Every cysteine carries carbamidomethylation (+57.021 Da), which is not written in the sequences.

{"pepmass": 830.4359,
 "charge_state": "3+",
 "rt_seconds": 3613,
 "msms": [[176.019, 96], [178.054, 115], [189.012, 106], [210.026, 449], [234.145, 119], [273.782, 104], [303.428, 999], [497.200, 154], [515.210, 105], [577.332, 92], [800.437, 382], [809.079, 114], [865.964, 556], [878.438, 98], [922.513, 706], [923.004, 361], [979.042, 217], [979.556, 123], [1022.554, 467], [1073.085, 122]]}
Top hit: [+42.0106]-STNTSIIMPGERVTIVEDAAKSK - 0.90
PTMs: acetylation on the N-terminus | Chemical formula: C105H181N29O38S | Calculated mass: 2488.2843 Da | Mass error: +0.6 ppm | Bond coverage: 7 of 22 | Protein: Exosome complex component RRP40 (Dvir\GJ22758, B4LVK2) | Species: Drosophila virilis | Precursor neutral mass: 2488.286 Da | Order not shown by the fragments: S1-N3, P9-K21, S22-K23
Ions assigned: 922.513 (y17++), 865.964 (y16++), 1022.554 (y19++), 800.437 (y15++), 979.042 (y18++), 1073.085 (y20++), 234.145 (y2), 515.210 (b5-H2O)

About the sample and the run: The sample comes from Drosophila virilis. Recorded for this sample: treatment: FLAG pull-down of MSL2vir-FLAG; extract: anti-FLAG affinity purification, on-bead tryptic digest. Protease used: trypsin. Instrument: Q Exactive HF, HCD.